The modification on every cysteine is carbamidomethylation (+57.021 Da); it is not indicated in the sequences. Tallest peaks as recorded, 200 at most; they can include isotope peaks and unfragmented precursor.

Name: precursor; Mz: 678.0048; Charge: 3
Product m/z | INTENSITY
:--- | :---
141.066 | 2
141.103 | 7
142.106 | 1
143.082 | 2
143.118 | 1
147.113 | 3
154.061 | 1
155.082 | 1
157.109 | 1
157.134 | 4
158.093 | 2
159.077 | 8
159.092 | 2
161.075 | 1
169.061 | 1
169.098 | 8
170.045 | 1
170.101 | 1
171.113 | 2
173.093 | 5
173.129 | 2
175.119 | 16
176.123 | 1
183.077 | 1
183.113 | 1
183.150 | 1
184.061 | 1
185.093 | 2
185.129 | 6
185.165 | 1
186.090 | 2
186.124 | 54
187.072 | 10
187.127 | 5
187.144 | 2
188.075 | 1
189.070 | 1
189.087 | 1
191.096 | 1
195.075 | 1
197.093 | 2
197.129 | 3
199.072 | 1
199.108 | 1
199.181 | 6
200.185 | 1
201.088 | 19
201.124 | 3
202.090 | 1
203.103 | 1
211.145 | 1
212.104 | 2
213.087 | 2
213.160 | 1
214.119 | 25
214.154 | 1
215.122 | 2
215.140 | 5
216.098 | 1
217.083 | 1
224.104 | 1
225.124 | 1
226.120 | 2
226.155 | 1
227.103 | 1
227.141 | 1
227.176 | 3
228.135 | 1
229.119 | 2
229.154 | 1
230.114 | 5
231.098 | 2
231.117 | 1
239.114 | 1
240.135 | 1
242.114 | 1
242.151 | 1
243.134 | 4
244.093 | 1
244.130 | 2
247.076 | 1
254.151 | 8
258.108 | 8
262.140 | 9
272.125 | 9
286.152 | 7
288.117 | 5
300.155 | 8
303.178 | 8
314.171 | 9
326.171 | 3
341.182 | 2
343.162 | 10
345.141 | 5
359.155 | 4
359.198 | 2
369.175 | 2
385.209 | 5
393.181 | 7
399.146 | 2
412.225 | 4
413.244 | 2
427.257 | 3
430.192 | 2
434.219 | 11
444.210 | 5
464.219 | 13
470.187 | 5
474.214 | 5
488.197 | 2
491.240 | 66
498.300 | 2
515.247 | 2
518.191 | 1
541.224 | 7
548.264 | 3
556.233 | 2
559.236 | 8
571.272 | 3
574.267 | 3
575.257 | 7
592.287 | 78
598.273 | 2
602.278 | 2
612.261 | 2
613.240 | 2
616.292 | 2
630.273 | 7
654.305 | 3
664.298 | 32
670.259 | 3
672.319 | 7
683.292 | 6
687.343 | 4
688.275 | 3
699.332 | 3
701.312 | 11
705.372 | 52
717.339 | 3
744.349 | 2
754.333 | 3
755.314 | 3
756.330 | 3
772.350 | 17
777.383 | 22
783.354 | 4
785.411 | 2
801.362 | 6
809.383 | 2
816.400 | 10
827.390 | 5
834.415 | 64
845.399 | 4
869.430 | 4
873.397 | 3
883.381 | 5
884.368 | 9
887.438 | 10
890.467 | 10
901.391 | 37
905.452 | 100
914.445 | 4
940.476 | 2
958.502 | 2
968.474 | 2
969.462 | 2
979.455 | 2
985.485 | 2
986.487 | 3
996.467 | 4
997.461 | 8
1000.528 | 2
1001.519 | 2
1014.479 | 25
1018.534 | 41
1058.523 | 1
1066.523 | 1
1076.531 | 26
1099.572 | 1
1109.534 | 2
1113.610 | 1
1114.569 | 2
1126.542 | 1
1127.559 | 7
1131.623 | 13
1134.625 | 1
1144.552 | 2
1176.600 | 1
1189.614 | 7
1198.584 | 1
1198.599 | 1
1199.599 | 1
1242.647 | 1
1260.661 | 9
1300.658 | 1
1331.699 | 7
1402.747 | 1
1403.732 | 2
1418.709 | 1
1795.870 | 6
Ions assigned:
141.066  int TG-H2O
143.082  int AA
157.109  y1-H2O
157.134  int LA-CO
158.093  y1-NH3
159.077  int TG
161.075  int GM-CO
169.061  int GE-H2O
173.093  int EA-CO
175.119  y1
176.123  y1 iso1
183.077  int EA-H2O
185.129  int LA
186.124  a2
187.072  int GE
187.127  a2 iso1
187.144  int LT-CO
188.075  int GE iso1
189.070  int GM
197.093  b2-NH3
197.129  int LT-H2O
199.181  int LL-CO
200.185  int LL-CO iso1
201.088  int EA
201.124  int VE-CO
202.090  int EA iso1
203.103  int ET-CO
213.087  int ET-H2O
214.119  b2
215.122  b2 iso1
215.140  int LT
225.124  int EL-H2O
227.176  int LL
229.119  int VE
231.098  int ET
243.134  int EL
258.108  int GEA
272.125  int EAA
286.152  y2-NH3
288.117  int ETG
303.178  y2
314.171  int AEL
343.162  b3
359.155  int TGEA
385.209  int AAEL
427.257  int AELL
434.219  y3
444.210  b4
474.214  y4-NH3
491.240  y4
575.257  y5-NH3
592.287  y5
602.278  a6
612.261  b6-H2O
630.273  b6
701.312  b7
705.372  y6
744.349  a8
754.333  b8-H2O
755.314  b8-NH3
772.350  b8
816.400  y7-H2O
834.415  y7
873.397  a9
883.381  b9-H2O
884.368  b9-NH3
887.438  y8-H2O
901.391  b9
905.452  y8
986.487  a10
996.467  b10-H2O
1000.528  y9-H2O
1001.519  y9-NH3
1014.479  b10
1018.534  y9
1113.610  y10-H2O
1127.559  b11
1131.623  y10
1198.599  b12
1199.599  b12 iso1
1242.647  y11-H2O
1260.661  y11
1331.699  y12
1402.747  y13
ID: NVETGEAAELLAELTGMQR
Probability: 99%
Also possible: nothing close
Chemical formula: C84H142N24O32S; Calculated mass: 2030.9943 Da; Backbone bonds with an ion: 16 of 18; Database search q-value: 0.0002; Order not fixed by the main ion series: N1-V2, G5-E6

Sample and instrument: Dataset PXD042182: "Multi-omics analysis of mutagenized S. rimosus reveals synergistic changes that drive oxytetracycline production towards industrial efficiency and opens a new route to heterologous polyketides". Organism of origin: Streptomyces rimosus subsp. rimosus. The sample: material: cells. Cleaved with trypsin. Data acquired on Q Exactive HF. The software merged each recognised isotope cluster into one peak at charge 1.